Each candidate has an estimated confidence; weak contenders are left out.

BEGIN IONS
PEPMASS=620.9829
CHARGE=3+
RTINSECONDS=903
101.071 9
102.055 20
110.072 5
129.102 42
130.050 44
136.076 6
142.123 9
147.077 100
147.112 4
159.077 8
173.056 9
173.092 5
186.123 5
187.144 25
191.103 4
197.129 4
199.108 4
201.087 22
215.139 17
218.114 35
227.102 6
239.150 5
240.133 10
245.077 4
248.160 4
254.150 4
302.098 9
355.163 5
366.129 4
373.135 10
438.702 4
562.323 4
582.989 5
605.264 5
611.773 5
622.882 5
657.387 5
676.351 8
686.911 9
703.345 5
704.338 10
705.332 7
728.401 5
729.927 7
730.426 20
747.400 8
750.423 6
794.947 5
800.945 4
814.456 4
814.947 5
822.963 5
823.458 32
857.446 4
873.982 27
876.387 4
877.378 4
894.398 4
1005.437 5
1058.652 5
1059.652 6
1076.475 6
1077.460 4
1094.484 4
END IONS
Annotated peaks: y1 (147.112), y2 (248.160), y5 (562.323), y6 (676.351), y7 (747.400), b2++ (129.102), b7 (728.401), b8 (857.446), immonium Q (101.071), immonium E (102.055)
Likeliest peptide: KKAAEEAEEQANSNLTK
Confidence in the match: probable
Other candidates: none found
Formula: C76H129N23O31
Explained intensity: 16%
Bonds covered: 8 of 16
From protein: Myosin heavy chain 7 isoform b (A0A1L5J2F8)
Protein positions: 1857-1873
Measured neutral mass: 1859.927 Da

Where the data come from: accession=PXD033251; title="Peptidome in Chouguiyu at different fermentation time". Material from Siniperca chuatsi was analysed. Conditions of this sample: material: fermented fish (Chouguiyu); treatment: spontaneous fermentation; time: 8 days fermentation; extract: peptide extract (0.01 M HCl, ethanol deproteinised). The peptides under study were measured in the absence of a protease digestion step. Run on Q Exactive HF, fragmented with HCD.